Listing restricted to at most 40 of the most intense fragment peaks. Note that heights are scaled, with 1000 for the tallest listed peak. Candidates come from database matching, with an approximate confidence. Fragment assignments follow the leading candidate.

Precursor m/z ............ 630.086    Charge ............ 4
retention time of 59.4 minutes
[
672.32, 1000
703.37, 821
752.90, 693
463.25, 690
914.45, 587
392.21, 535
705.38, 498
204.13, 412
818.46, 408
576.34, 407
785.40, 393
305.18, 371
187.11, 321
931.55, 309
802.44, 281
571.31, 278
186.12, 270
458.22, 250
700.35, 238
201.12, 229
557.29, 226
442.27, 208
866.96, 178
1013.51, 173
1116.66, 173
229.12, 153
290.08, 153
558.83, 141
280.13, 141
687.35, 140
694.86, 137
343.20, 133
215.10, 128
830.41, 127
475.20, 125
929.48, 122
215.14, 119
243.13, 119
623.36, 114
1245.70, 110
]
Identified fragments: y2+ 204.13 | y3+ 305.18 | y4+ 392.21 | y5+ 463.25 | y6+ 576.34 | y7+ 705.38 | y8+ 818.46 | y9+ 931.55 | y10+ 1116.66 | y10++ 558.83 | y11+ 1245.70 | y11++ 623.36 | y12++ 703.37 | y13++ 752.90 | y14++ 802.44 | y15++ 866.96 | b2+ 215.10 | b3+ 343.20 | b4+ 442.27 | b5+ 557.29 | b6+ 672.32 | b7+ 785.40 | b8+ 914.45 | b9+ 1013.51 | y2-H2O+ 186.12 | y12-NH3++ 694.86 | a2+ 187.11 | DI-CO internal 201.12 | IE-CO internal 215.14 | DI internal 229.12 | IE internal 243.13 | C[Carbamidomethyl]E internal 290.08 | KVDD internal 458.22 | C[Carbamidomethyl]EK[Carbamidomethyl] internal 475.20
Candidate peptides:
1) DVKVDDIEVVC[Carbamidomethyl]EK[Carbamidomethyl]LLEIASTGK (probable)
Modified residues: carbamidomethylation on C11 and carbamidomethylation on K13
Molecular formula: C108H185N27O39S
Calculated mass: 2516.3044 Da
Intensity explained: 91%
Bond coverage: 19 of 21
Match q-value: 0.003
Organism: Acetivibrio thermocellus
Observed mass: 2516.315 Da

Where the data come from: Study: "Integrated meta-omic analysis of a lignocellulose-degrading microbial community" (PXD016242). Sample conditions: organism: SEM1b microbial consortium (Ruminiclostridium thermocellum, Coprothermobacter proteolyticus, Methanothermobacter thermautotrophicus and others); material: cells from culture; medium: spruce cellulose medium; time: 23 h. Digestion of the proteins employed trypsin. MS instrument: Q Exactive | fragmentation: HCD.